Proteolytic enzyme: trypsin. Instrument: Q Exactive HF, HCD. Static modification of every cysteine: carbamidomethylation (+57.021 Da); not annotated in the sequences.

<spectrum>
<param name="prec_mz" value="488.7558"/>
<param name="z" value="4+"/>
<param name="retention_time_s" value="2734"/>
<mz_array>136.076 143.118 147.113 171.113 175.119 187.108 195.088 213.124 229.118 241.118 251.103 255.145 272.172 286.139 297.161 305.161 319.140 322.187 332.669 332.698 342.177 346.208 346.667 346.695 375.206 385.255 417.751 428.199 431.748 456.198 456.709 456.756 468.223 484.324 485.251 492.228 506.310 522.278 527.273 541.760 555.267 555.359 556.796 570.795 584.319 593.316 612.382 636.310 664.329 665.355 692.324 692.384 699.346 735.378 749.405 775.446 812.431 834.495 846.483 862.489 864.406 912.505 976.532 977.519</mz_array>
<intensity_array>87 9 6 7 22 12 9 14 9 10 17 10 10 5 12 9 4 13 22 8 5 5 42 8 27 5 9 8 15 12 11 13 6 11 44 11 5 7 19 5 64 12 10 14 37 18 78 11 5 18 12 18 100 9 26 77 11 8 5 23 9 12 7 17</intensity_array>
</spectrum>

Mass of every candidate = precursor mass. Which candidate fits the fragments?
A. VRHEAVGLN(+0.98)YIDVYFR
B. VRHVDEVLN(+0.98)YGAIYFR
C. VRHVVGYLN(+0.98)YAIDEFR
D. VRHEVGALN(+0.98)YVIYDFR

A; VRHEAVGLN(+0.98)YIDVYFR. Matches among the b and y ions: 17 for A, 3 for B, 2 for C and 10 for D.

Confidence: strong, 95%
Peak assignments:
mz,ion
136.076,imm(Y)
143.118,internal-AV-CO
171.113,internal-AV
175.119,y(1)
229.118,internal-LN(+0.98)
286.139,internal-GLN(+0.98)
297.161,b(5)++
305.161,y(2)-NH3
322.187,y(2)
346.695,b(6)++
375.206,b(7)++
431.748,b(8)++
468.223,y(3)-NH3
485.251,y(3)
522.278,b(4)
570.795,b(10)++
584.319,y(4)
593.316,b(5)
692.384,b(6)
699.346,y(5)
749.405,b(7)
812.431,y(6)
834.495,a(8)
862.489,b(8)
977.519,b(9)